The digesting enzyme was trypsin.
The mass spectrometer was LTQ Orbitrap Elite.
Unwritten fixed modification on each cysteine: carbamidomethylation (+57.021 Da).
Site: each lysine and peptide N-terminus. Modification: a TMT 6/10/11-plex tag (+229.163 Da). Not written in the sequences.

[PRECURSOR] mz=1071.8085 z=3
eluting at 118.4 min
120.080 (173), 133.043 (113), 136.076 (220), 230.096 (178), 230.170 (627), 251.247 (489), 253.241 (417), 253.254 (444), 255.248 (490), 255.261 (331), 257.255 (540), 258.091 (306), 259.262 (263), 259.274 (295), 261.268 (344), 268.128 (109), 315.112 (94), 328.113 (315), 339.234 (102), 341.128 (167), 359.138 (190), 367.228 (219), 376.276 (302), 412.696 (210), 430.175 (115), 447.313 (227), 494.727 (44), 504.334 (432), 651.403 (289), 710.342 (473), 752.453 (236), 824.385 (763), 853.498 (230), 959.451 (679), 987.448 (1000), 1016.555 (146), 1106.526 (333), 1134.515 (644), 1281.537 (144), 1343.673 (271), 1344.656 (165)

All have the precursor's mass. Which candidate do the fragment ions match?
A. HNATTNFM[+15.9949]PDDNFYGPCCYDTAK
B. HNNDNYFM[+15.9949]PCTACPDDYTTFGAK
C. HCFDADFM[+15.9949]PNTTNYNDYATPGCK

Option B, HNNDNYFM[+15.9949]PCTACPDDYTTFGAK. Ion matches (b and y): 3 for A, 14 for B and 2 for C.

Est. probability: 99%
Interpreted peaks: imm. F at 120.080, imm. C(cam) at 133.043, imm. Y at 136.076, int PC-CO at 230.096, intact tag at 230.170, int PC at 258.091, int PDD at 328.113, a1 at 339.234, int PCT-H2O at 341.128, int PCT at 359.138, b1 at 367.228, y1 at 376.276, b5²⁺ at 412.696, int PCTA at 430.175, y2 at 447.313, y3 at 504.334, y4 at 651.403, b4 at 710.342, y5 at 752.453, b5 at 824.385, y6 at 853.498, a6 at 959.451, b6 at 987.448, y7 at 1016.555, a7 at 1106.526, b7 at 1134.515, y10 at 1343.673